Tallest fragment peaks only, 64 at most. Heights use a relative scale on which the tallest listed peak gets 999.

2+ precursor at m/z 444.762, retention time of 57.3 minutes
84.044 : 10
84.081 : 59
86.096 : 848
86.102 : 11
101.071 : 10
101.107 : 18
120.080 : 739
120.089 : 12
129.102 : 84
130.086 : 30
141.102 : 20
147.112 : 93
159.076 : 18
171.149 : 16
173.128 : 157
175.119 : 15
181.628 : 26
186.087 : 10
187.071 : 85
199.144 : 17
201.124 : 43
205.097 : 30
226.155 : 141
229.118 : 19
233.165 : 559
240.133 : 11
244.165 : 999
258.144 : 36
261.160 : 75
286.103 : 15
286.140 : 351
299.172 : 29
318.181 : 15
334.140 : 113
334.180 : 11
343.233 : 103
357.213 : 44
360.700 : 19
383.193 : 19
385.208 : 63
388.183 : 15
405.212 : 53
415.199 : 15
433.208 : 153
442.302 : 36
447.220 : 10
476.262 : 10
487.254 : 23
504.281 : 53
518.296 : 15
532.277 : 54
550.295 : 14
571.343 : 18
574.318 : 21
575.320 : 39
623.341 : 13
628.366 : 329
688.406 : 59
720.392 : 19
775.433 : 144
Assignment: LFGEVVPK [0.99]
Modifications: none | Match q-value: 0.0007 | Precursor neutral mass: 887.509 Da | Order taken from the database: none
Fragment annotation:
y(1) 147.11
y(2) 244.17
y(3) 343.23
y(4) 442.30
y(5) 571.34
y(6) 628.37
y(7) 775.43
b(2) 261.16
b(3) 318.18
b(4) 447.22
y(1)-H2O 129.10
y(1)-NH3 130.09
y(2)-H2O 226.16
a(2) 233.17
int GE-CO 159.08
int VV-CO 171.15
int GE 187.07
int VV 199.14
int EV-CO 201.12
int FG 205.10
int EV 229.12
int GEV 286.14
int FGE 334.14
int GEVV 385.21
int FGEV 433.21
imm E-H2O 84.04
imm K-NH3 84.08
imm L/I 86.10
imm K 101.11
imm F 120.08

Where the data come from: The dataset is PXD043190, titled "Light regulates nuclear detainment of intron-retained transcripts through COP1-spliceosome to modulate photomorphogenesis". The sample under study is from Arabidopsis thaliana. The sample: genotype: DCS2 overexpression (YFP tag); treatment: immunoprecipitation bait DCS2 (YFP tag). Proteolysis: trypsin. The measurements used Orbitrap Fusion as the mass spectrometer and HCD for fragmentation.